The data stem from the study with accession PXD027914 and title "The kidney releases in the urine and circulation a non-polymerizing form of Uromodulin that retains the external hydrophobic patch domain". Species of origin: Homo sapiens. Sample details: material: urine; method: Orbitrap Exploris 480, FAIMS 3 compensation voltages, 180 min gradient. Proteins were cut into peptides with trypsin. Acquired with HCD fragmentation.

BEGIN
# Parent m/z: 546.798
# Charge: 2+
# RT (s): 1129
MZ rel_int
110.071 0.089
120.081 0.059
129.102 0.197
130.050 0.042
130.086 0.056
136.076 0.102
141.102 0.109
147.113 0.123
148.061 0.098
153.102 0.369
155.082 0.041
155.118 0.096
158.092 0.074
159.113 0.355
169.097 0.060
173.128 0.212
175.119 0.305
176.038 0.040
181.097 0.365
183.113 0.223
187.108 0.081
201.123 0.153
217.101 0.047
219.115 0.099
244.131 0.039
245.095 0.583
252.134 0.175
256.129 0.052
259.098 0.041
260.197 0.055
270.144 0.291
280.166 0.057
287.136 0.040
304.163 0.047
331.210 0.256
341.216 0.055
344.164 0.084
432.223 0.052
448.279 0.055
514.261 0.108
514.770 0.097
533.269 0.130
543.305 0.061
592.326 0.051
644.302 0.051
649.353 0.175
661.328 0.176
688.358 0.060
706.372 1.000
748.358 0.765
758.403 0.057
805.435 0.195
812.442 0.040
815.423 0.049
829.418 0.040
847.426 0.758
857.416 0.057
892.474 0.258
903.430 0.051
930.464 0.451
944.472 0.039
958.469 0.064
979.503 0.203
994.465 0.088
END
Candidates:
* LSSVGGGSSTIK, probability 99%
Backbone bonds with an ion: 9 of 11
Precursor neutral mass: 1091.581 Da
Order taken from the database: G7-S8, S9-T10
Annotated peaks:
706.37  y8+
270.14  b3-H2O+
892.47  y10+
183.11  b2-H2O+
173.13  a2+
979.50  y11+
129.10  y1-H2O+
805.44  y9+
649.35  y7+
201.12  b2+
147.11  y1+
688.36  y8-H2O+
130.09  y1-NH3+
448.28  y4+
260.20  y2+
592.33  y6+
244.13  int(SVG)